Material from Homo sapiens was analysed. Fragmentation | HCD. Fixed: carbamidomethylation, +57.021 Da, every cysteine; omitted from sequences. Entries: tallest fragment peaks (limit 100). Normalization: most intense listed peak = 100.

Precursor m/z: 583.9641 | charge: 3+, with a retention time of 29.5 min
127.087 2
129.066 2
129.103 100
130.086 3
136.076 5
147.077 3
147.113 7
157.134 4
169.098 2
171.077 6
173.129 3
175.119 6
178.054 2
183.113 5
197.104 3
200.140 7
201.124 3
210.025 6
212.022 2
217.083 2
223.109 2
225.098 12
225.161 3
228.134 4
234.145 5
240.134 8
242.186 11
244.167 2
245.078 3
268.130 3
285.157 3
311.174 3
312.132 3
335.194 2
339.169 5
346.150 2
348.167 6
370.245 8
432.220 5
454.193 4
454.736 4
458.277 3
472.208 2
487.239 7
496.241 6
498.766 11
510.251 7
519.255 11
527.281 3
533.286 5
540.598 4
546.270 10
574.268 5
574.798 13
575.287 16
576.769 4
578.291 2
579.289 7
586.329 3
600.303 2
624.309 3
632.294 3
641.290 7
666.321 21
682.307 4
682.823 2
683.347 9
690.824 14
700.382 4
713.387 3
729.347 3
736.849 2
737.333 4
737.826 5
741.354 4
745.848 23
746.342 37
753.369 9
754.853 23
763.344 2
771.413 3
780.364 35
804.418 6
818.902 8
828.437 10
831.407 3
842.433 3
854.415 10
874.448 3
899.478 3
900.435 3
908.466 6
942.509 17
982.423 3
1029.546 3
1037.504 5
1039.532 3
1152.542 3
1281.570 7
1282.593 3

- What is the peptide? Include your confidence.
  LKQVEDEKNSFREQ [0.99]

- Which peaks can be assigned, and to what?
  129.066  y1-18
147.077  y1
225.161  b2-17
242.186  b2
370.245  b3
432.220  y3
454.736  y7(2+)
472.208  int QVED
510.251  y8-18(2+)
519.255  y8(2+)
546.270  y13(3+)
576.769  y9(2+)
578.291  precursor-17(3+)
579.289  y4
641.290  y10(2+)
666.321  y5
682.307  y11-17(2+)
690.824  y11(2+)
713.387  b6
745.848  y12-18(2+)
746.342  y12-17(2+)
754.853  y12(2+)
763.344  y6-17
780.364  y6
818.902  y13(2+)
842.433  b7
908.466  y7
1037.504  y8
1281.570  y10